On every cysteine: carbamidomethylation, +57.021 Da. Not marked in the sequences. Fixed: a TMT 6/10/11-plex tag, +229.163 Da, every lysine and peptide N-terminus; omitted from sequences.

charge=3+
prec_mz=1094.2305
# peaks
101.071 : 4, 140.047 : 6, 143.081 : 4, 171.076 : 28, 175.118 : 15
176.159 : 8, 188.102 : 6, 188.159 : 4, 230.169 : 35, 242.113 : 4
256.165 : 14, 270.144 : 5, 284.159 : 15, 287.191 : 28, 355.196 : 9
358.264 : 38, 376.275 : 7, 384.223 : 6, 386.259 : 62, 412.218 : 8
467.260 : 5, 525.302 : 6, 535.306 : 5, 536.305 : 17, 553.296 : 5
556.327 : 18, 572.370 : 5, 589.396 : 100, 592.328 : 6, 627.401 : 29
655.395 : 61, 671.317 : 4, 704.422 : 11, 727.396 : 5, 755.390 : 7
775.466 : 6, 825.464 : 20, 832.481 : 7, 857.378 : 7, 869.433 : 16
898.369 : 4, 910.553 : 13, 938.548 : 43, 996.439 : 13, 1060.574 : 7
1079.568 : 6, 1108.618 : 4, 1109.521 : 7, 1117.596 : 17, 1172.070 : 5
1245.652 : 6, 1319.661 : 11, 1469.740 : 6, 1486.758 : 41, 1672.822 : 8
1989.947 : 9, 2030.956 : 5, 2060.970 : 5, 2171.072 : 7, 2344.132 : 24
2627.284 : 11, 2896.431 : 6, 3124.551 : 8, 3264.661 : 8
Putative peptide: GVP[Oxidation]GVP[Oxidation]GIP[Oxidation]GLAGMQGEP[Oxidation]GAQGPMGADGKR
Assignment confidence: 0.70
Measured neutral mass: 3279.670 Da
Labelled peaks: y1 +R 175.118; y3 +GK 589.396; y4 +D 704.422; y5 +A 775.466; y6 +G 832.481; y8 +PM 1060.574; y9 +G 1117.596; y10 +Q 1245.652; y13 +P[Oxidation]GA 1486.758; y15 +GE 1672.822; y22++ 1172.070; b1 +G 287.191; b2 +V 386.259; b4 +P[Oxidation]G 556.327; b5 +V 655.395; b7 +P[Oxidation]G 825.464; b8 +I 938.548; b10 +P[Oxidation]G 1108.618; y3-NH3 572.370; y13-NH3 1469.740; a2 358.264; a5 627.401; a8 910.553; internal P[Oxidation]G-CO 143.081; internal P[Oxidation]G 171.076; internal P[Oxidation]GA 242.113; internal VP[Oxidation]G 270.144; internal P[Oxidation]GI 284.159; internal P[Oxidation]GLA 355.196; internal P[Oxidation]GLAG 412.218; internal P[Oxidation]GVP[Oxidation]GI 553.296; imm Q 101.071; cleaved tag 230.169

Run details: Sample: Nematostella vectensis. Sample details: material: decellularized mesoglea (extracellular matrix). Cleavage enzyme: trypsin. Tandem mass spectra were obtained on Q Exactive.